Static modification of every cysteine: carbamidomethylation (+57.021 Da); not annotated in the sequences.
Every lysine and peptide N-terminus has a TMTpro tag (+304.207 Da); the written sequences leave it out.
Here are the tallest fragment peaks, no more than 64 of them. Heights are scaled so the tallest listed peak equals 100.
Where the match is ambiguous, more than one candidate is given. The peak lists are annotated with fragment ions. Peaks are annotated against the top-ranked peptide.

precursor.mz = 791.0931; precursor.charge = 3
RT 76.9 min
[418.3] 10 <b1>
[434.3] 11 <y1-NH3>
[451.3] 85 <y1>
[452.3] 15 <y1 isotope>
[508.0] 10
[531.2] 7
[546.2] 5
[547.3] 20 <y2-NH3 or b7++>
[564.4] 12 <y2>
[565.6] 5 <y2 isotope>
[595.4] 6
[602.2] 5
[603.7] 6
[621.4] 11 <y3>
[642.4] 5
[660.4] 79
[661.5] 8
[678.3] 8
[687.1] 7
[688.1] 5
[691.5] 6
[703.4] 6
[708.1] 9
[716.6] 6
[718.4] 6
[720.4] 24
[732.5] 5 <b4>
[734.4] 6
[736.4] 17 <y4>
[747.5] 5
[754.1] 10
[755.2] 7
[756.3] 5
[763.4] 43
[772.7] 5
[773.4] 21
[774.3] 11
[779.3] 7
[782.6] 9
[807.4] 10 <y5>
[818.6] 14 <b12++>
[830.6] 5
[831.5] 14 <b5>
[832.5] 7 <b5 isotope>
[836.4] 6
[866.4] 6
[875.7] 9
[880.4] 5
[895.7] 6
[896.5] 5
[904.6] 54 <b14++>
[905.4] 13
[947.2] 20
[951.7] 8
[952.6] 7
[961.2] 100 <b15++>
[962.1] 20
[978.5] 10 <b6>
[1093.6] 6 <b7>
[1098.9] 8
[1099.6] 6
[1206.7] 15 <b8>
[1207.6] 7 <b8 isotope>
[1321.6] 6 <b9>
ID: IQEGVFDIN(+0.98)NEAN(+0.98)GIK
Match confidence: 0.80
Runners-up: IQEGVFDINN(+0.98)EAN(+0.98)GIK 0.15
Measured neutral mass: 2370.257 Da

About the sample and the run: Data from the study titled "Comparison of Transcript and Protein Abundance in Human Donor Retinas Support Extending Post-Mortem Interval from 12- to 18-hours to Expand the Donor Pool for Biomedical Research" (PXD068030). Taxonomy: Homo sapiens. Recorded for this sample: material: retina (macular punch inferior to fovea); mixed in multiplex: post-mortem interval 12 h and 18 h, 7 donors; fraction: high pH fraction 22% acetonitrile. Cleaved with trypsin. Acquisition details: instrument Orbitrap Eclipse, fragmentation CID. MS2 resolution: low (0.5 m/z tolerance).